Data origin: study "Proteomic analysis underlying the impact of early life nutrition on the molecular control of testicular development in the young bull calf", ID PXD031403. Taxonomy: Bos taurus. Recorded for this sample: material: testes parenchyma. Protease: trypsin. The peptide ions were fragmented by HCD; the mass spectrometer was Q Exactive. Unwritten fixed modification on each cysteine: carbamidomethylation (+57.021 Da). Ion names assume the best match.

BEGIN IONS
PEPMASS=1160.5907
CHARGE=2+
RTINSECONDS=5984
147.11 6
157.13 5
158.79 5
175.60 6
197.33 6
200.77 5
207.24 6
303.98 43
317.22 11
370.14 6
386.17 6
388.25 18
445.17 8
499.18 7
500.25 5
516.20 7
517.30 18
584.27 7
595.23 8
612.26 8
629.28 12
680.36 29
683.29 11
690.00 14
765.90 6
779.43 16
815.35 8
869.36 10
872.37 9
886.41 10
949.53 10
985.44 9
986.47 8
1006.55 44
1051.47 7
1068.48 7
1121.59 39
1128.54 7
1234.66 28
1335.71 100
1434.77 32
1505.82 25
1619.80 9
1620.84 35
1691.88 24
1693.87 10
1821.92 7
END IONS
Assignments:
mz,ion
147.11,y1
317.22,y3
388.25,y4
517.30,y5
680.36,y6
779.43,y7
949.53,y9
1006.55,y10
1121.59,y11
1234.66,y12
1335.71,y13
1434.77,y14
1505.82,y15
1620.84,y16
1691.88,y17
500.25,b5
629.28,b6
815.35,b8
985.44,b10
612.26,b6-NH3
683.29,b7-NH3
869.36,b9-NH3
1068.48,b11-H2O
157.13,a2
445.17,internal-SNNE
Possible sequences:
#1 AISNNEADAVTLDGGLVYEAGLK [99%]
PTMs: none
Molecular formula: C100H162N26O37
Precursor error: +3.2 ppm
Matched intensity: 72%
Cleavages seen: 16 of 22
Neutral mass: 2319.167 Da
Residues whose order the peaks leave open: A1-N5, G15-L16, G21-L22